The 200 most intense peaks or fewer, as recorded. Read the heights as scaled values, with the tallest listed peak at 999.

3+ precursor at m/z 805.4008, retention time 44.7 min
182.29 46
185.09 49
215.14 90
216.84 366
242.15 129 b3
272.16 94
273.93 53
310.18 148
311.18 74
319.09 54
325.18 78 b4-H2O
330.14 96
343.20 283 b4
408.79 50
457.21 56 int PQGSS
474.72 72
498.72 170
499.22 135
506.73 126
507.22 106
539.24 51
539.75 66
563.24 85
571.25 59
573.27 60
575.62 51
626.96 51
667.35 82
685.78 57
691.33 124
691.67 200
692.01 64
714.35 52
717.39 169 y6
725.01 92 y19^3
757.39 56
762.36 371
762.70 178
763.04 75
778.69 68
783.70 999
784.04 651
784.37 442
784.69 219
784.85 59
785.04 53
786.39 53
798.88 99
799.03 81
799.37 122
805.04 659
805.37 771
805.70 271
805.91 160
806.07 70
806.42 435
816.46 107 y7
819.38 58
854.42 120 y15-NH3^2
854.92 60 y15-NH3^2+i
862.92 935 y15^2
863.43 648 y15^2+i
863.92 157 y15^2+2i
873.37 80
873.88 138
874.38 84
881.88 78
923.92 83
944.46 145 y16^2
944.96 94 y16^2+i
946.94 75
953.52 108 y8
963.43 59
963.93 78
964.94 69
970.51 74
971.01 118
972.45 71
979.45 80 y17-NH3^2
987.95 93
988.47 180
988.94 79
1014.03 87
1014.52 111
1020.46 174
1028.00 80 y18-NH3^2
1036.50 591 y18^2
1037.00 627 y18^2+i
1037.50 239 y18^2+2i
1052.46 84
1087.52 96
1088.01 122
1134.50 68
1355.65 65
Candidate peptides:
1. AGITPSYPQGSSWEHVSNNVRK	0.90
PTMs: none
Species: Mus musculus
Precursor neutral mass: 2413.181 Da

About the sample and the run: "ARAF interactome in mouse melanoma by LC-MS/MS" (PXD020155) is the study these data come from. Sample: Mus musculus. Experimental condition: strain: NRAS-mutated mouse melanoma cells; material: cultured melanoma cells; medium: HAM F-12 with 10% fetal bovine serum; extract: anti-ARAF immunoprecipitation, on-bead tryptic digest. Proteolytic enzyme: trypsin. Setup: Q Exactive HF-X, HCD.